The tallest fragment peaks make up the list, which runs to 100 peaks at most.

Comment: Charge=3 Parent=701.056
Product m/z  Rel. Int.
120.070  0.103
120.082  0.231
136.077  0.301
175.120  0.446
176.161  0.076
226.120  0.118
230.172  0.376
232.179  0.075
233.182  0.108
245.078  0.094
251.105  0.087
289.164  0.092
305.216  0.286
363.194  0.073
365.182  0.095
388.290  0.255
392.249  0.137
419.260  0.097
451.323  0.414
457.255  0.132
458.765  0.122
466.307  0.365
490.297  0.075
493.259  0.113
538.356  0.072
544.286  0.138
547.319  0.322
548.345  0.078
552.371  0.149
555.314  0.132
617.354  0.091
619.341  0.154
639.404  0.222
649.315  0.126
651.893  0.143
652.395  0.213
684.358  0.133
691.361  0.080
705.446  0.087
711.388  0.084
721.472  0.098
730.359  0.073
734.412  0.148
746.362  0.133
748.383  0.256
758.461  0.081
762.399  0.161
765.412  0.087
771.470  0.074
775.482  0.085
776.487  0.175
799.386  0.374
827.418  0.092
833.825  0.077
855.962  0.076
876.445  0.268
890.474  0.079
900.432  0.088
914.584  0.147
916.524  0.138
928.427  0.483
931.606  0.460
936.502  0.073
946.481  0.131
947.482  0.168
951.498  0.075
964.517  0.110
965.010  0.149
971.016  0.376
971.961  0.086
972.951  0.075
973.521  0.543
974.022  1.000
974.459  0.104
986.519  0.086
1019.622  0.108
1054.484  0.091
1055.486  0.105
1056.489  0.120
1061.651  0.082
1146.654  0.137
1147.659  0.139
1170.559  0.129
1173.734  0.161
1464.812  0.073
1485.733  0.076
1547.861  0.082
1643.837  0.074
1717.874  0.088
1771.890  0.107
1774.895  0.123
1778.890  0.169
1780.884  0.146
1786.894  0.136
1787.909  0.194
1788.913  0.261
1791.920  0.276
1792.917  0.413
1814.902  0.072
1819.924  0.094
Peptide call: [+304.2071]-SYEDELEPLK[+304.2071]NR (confidence 0.99)
Theoretical neutral mass: 2100.1348 Da
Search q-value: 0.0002
Protein match: DNA repair protein RAD50 (Rad50, P70388)
Order taken from the database: L6-E7, P8-L9
Peak annotations:
m/z 175.120: y1+
m/z 289.164: y2+
m/z 721.472: y3+
m/z 931.606: y5+
m/z 466.307: y5++
m/z 1173.734: y7+
m/z 651.893: y8++
m/z 392.249: b1+
m/z 555.314: b2+
m/z 684.358: b3+
m/z 799.386: b4+
m/z 928.427: b5+
m/z 1170.559: b7+
m/z 914.584: y5-NH3+
m/z 765.412: y10-NH3++
m/z 900.432: a5+
m/z 136.077: immonium Y
m/z 305.216: tag ion
m/z 652.395: y8++ iso1

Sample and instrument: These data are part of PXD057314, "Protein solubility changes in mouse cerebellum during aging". Material from Mus musculus was analysed. The study examines how protein solubility in mouse cerebellum changes with age, profiling soluble and insoluble (insolubilome) tissue fractions. Samples were pooled in one 18-plex TMT set, and each run is one basic pH reverse phase fraction of that pooled mix. Sample details: run type: fraction series; material: cerebellum; fraction: 54. Digested with trypsin. Run on Orbitrap Exploris 480, fragmented with HCD.